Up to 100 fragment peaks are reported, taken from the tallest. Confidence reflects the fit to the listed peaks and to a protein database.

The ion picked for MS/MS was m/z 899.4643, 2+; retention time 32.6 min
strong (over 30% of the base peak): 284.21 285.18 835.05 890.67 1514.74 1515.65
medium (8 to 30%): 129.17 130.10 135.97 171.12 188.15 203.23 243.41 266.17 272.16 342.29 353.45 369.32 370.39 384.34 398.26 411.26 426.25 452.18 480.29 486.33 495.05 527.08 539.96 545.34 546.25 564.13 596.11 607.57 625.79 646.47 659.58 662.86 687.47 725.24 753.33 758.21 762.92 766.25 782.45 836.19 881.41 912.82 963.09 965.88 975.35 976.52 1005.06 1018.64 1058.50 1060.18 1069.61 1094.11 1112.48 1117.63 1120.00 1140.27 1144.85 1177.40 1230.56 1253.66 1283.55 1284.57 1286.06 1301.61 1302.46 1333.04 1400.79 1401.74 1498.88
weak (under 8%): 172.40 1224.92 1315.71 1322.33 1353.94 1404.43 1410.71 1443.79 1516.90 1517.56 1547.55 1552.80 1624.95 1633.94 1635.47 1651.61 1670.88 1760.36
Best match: LGNLVENNERIFDHK
Match probability: 99%
Chemical formula: C78H124N24O25 | Calculated monoisotopic mass: 1796.9169 Da | Precursor error: -1.6 ppm | Neutral mass: 1796.914 Da
Fragment ions: y1-H2O at 129.17; b2 at 171.12; y2-H2O at 266.17; y2 at 284.21; b4 at 398.26; b5-NH3 at 480.29; y4 at 546.25; precursor-H2O^2+ at 890.67; y8 at 1058.50; y10 at 1301.61; y10 iso1 at 1302.46; y11 at 1400.79; y11 iso1 at 1401.74; b13 at 1514.74; b14-H2O at 1633.94

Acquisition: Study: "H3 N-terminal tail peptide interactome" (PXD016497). The analysed material came from Xenopus laevis. Conditions of this sample: material: egg extract; extract: biotinylated H3.3 N-terminal tail peptide pull-down, streptavidin beads. Enzyme: trypsin. Spectra were recorded on Orbitrap Fusion using HCD fragmentation. The fragment scans are low resolution (about ±0.5 m/z).